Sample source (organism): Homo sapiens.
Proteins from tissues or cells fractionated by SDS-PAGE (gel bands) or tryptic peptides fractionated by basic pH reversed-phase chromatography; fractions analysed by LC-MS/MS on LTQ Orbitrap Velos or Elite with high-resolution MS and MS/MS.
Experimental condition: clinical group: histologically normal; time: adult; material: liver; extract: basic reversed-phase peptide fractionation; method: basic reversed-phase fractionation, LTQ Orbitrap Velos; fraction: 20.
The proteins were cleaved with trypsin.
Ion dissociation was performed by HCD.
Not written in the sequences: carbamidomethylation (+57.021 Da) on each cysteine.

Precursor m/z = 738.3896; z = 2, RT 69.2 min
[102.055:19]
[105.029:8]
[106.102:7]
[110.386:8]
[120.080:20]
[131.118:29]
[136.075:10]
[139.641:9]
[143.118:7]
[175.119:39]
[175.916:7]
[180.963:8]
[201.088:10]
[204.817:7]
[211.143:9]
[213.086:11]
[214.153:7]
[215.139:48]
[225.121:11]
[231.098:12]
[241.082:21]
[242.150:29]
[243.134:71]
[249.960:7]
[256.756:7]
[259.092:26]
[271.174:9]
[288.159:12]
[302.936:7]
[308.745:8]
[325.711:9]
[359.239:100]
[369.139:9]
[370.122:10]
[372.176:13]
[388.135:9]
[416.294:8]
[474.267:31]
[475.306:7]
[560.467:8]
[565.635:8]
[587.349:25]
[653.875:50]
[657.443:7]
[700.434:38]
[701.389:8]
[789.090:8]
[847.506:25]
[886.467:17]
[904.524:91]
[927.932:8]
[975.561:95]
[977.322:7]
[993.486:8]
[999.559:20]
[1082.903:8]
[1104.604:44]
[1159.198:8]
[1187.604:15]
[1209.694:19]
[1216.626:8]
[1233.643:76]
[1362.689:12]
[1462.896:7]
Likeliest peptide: IQ(deam)EEAGFLIDALR (very high, 99%)
Calculated monoisotopic mass: 1474.7668 Da | Mass error: -1.4 ppm | Explained intensity: 66% | Measured neutral mass: 1474.765 Da
Assigned peaks:
[102.055:19] (imm(E))
[105.029:8] (unknown)
[106.102:7] (unknown)
[110.386:8] (unknown)
[120.080:20] (imm(F))
[131.118:29] (unknown)
[136.075:10] (unknown)
[139.641:9] (unknown)
[143.118:7] (unknown)
[175.119:39] (y1)
[175.916:7] (unknown)
[180.963:8] (unknown)
[201.088:10] (EA internal)
[204.817:7] (unknown)
[211.143:9] (unknown)
[213.086:11] (unknown)
[214.153:7] (unknown)
[215.139:48] (a2)
[225.121:11] (b2-18)
[231.098:12] (Q(deam)E-28 internal)
[241.082:21] (Q(deam)E-18 internal)
[242.150:29] (unknown)
[243.134:71] (b2)
[249.960:7] (unknown)
[256.756:7] (unknown)
[259.092:26] (Q(deam)E internal)
[271.174:9] (y2-17)
[288.159:12] (unknown)
[302.936:7] (unknown)
[308.745:8] (unknown)
[325.711:9] (unknown)
[359.239:100] (y3)
[369.139:9] (unknown)
[370.122:10] (Q(deam)EE-18 internal)
[372.176:13] (b3)
[388.135:9] (Q(deam)EE internal)
[416.294:8] (unknown)
[474.267:31] (y4)
[475.306:7] (unknown)
[560.467:8] (unknown)
[565.635:8] (unknown)
[587.349:25] (y5)
[653.875:50] (unknown)
[657.443:7] (unknown)
[700.434:38] (y6)
[701.389:8] (unknown)
[789.090:8] (unknown)
[847.506:25] (y7)
[886.467:17] (unknown)
[904.524:91] (y8)
[927.932:8] (unknown)
[975.561:95] (y9)
[977.322:7] (unknown)
[993.486:8] (unknown)
[999.559:20] (unknown)
[1082.903:8] (unknown)
[1104.604:44] (y10)
[1159.198:8] (unknown)
[1187.604:15] (unknown)
[1209.694:19] (unknown)
[1216.626:8] (y11-17)
[1233.643:76] (y11)
[1362.689:12] (y12)
[1462.896:7] (unknown)